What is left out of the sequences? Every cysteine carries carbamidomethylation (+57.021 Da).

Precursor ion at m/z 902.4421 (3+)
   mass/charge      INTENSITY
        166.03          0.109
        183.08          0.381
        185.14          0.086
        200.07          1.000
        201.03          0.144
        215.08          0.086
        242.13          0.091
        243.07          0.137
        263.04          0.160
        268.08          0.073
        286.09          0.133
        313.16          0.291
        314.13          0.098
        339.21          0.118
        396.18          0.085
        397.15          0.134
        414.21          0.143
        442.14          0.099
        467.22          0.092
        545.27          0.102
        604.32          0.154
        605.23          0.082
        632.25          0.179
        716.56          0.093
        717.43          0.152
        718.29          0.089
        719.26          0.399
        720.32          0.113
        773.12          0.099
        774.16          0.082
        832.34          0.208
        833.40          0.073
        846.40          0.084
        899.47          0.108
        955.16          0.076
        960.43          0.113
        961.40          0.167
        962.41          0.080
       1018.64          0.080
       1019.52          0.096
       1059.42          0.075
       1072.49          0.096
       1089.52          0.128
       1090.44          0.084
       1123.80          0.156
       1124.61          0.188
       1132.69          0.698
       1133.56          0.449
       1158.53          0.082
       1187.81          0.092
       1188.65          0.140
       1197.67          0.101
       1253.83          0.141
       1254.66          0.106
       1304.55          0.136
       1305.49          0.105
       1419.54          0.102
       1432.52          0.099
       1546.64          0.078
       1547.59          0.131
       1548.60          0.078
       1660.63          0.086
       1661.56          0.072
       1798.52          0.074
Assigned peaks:
- b2-NH3+, 183.08
- b2+, 200.07
- y2-H2O+, 268.08
- y2+, 286.09
- b3+, 313.16
- y3-H2O+, 396.18
- y3-NH3+, 397.15
- y3+, 414.21
- b4+, 442.14
- y4+, 545.27
- y5+, 632.25
- y6+, 719.26
- y6+ isotope, 720.32
- y7+, 832.34
- y7+ isotope, 833.40
- y15++, 899.47
- y16-NH3++, 955.16
- y8+, 961.40
- y8+ isotope, 962.41
- y17-H2O++, 1018.64
- y9+, 1089.52
- y9+ isotope, 1090.44
- y19++, 1132.69
- b10+, 1158.53
- y21++, 1253.83
- y11+, 1304.55
- y11+ isotope, 1305.49
- y12+, 1419.54
- y13+, 1547.59
- y13+ isotope, 1548.60
- y14+, 1660.63
- y14+ isotope, 1661.56
Possible peptides:
- AQLEPLQQHLQDSQQEISSMQMK[+8.0142] (0.99)
Mods: a heavy SILAC label on K23; Formula: C106[13C]6H185N31[15N]2O40S2; Matched intensity: 60%; Neutral mass: 2704.304 Da; Residues the ladder does not order: A1-Q2, P5-Q8, S13-Q14, M22-K23

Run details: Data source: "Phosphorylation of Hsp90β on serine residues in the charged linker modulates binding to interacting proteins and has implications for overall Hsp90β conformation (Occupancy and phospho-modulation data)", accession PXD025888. This one is from Homo sapiens. The peptides were measured on Orbitrap Fusion. MS2 resolution: low (0.5 m/z tolerance).